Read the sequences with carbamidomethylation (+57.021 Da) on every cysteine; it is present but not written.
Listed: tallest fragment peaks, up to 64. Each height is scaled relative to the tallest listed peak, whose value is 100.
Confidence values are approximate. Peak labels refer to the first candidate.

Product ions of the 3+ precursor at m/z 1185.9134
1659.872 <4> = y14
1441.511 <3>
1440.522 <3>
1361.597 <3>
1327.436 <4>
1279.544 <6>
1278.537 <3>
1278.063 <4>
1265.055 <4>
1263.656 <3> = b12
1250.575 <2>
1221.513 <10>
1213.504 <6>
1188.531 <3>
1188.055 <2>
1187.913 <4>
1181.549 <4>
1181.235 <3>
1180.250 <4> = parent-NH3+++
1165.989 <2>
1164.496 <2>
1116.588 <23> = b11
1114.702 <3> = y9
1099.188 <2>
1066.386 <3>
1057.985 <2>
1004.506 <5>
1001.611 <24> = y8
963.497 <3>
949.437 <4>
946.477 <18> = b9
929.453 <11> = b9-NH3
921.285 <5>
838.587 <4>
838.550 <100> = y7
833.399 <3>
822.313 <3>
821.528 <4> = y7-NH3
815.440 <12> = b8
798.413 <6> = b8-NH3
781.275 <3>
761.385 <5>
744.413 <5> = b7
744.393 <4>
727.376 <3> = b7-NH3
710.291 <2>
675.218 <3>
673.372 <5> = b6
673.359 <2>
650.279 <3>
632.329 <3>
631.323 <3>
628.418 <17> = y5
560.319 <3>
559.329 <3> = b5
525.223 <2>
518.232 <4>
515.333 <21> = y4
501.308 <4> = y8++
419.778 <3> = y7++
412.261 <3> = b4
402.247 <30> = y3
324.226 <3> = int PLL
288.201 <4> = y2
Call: ILANFNAAMGIFEEMDEADEDDLYPLLLNLR
Certainty: 0.50
Competing matches: IIANFNAAMGIFEEMDEADEDDLYPLLLNLR, 0.50
These differ only by I and L, which have the same mass.
Neutral mass: 3554.718 Da

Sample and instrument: Organism(s): Adineta vaga. Conditions of this sample: material: whole animal soluble protein extract. Digested with trypsin. Instrument: timsTOF Pro.